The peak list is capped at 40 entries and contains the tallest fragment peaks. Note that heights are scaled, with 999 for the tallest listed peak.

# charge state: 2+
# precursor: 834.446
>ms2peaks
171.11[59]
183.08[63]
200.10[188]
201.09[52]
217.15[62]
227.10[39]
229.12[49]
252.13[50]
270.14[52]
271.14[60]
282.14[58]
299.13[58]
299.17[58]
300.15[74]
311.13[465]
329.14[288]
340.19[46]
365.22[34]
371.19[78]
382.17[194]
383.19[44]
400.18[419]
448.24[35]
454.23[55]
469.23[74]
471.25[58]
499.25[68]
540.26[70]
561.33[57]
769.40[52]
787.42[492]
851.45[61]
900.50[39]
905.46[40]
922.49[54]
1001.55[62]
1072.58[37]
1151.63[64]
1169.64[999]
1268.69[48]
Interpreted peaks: 1169.64 (y11), 787.42 (y7), 311.13 (b3-H2O), 400.18 (b4), 329.14 (b3), 382.17 (b4-H2O), 200.10 (int AQ), 469.23 (int PELE), 540.26 (int PELEA), 499.25 (b5), 1151.63 (y11-H2O), 183.08 (b2-H2O), 1001.55 (y9), 271.14 (int AQA), 171.11 (int AV), 471.25 (a5), 299.17 (int QAV), 561.33 (y5), 769.40 (y7-H2O), 270.14 (int PAT), 201.09 (b2), 252.13 (int PAT-H2O), 340.19 (int LPE), 227.10 (int PE), 900.50 (y8), 448.24 (y4)
Ranking:
#1 EAQAVPATLPELEATK, 99%
Matched intensity: 84%
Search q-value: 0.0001
Species: Homo sapiens
Residues whose order the peaks leave open: E1-A2, P6-A7, P10-E11, E13-K16

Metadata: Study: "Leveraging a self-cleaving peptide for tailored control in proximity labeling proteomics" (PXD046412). The analysed material came from Homo sapiens. Recorded for this sample: material: cells; extract: streptavidin pull-down of biotinylated proteins. The protease used was trypsin. The measurements were made on Q Exactive HF. Fragment peaks have been charge-reduced to 1+ wherever their charge could be determined.